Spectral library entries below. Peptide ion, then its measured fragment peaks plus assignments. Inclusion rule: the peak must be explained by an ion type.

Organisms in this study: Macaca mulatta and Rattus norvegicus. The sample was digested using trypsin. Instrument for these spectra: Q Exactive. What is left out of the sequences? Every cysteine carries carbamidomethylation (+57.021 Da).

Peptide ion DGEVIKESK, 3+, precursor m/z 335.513
72.081 28 imm V
84.045 16 imm E-H2O
84.081 100 imm K-NH3
86.097 45 imm L/I
88.040 33 a1
101.107 4 imm K
102.055 14 imm E
129.102 50 y1-H2O
130.086 11 y1-NH3
145.060 7 a2
147.112 19 y1
155.044 3 b2-H2O
173.055 3 b2
234.144 15 y2
237.632 7 y4-NH3^2
246.144 8 y4^2
286.137 5 internal GEV
302.685 9 y5^2
345.175 13 y3-H2O
352.220 8 y6^2
363.185 10 y3
407.735 11 y7-H2O^2
445.251 5 y8^2
470.296 2 internal EVIK
473.270 5 y4-H2O
491.280 18 y4
604.363 13 y5
703.431 5 y6
Est. probability: 99%